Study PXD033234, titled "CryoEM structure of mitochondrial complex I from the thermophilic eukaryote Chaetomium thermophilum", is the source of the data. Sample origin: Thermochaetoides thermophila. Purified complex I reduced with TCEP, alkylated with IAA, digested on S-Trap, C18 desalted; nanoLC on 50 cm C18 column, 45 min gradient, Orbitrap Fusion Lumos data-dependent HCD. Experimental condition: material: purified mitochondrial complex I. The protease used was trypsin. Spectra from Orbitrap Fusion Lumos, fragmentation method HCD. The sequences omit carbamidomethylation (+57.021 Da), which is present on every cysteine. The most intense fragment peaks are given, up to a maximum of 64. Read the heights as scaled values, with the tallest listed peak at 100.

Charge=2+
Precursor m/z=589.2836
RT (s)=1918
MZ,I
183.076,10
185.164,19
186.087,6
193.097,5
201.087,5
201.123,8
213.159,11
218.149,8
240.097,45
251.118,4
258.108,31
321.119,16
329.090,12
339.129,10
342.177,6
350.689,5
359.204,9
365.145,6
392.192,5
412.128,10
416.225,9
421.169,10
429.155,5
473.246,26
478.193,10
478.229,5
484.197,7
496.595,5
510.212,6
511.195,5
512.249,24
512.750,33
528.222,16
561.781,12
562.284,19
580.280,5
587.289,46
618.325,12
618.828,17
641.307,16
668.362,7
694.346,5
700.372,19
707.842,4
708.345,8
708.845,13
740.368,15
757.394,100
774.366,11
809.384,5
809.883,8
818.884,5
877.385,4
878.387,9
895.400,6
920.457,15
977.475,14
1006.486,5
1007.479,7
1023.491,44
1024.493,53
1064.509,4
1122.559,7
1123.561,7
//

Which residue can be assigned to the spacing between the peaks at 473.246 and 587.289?
Gap of 114.043 observed, consistent with residue mass 114.043 for asparagine (N).

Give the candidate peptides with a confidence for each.
(+42.01)-ASGYGLNGGPSR
Chance of being right: 99%

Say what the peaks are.
183.076 [b2-H2O], 201.087 [b2], 240.097 [b3-H2O], 258.108 [b3], 342.177 [y3-NH3], 350.689 [y7 2+], 359.204 [y3], 365.145 [internal SGYG], 416.225 [y4], 421.169 [b4], 473.246 [y5], 478.193 [b5], 580.280 [p-H2O 2+], 587.289 [y6], 700.372 [y7], 740.368 [y8-NH3], 757.394 [y8], 920.457 [y9], 977.475 [y10], 1064.509 [y11]

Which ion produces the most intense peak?
mz=757.394; ion=y8; description=the last 8 residues (GLNGGPSR), charge 1+

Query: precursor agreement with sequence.
The error is +0.3 ppm, given a calculated m/z of 589.2835.

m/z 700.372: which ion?
It is y7 at m/z 700.372: the last 7 residues (LNGGPSR), charge 1+.